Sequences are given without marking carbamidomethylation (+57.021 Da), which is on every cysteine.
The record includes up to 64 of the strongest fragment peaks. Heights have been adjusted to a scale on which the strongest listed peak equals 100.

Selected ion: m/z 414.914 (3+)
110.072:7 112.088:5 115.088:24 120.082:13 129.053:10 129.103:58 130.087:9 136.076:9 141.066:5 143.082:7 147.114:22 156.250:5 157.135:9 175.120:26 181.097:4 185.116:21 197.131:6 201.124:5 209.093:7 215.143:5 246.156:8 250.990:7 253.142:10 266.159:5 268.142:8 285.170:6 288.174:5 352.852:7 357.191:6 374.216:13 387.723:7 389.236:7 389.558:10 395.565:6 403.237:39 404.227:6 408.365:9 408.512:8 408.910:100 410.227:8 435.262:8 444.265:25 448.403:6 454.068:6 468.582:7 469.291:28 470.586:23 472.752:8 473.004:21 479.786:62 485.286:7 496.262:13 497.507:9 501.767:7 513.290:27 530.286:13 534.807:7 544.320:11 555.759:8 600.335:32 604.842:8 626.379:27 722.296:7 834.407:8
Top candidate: QRALMLRQAR (confidence 99%)
Monoisotopic mass: 1241.7139 Da; Intensity explained: 43%; Bonds covered: 7 of 9; Organism: Homo sapiens; Neutral mass: 1241.720 Da; Order not fixed by the main ion series: Q1-R2, L6-R7
Labelled peaks:
y1	175.12
y2	246.16
y3	374.22
y6++	387.72
y7++	444.27
y8++	479.79
b2	285.17
b4	469.29
b5	600.34
b7++	435.26
b9++	534.81
y3-NH3	357.19
y4-NH3	513.29
y5-NH3	626.38
b2-NH3	268.14
p-H2O+++	408.91
Imm-R-NH3	112.09

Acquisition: Organism: Homo sapiens. The digesting enzyme was trypsin. Tandem mass spectra were obtained by HCD.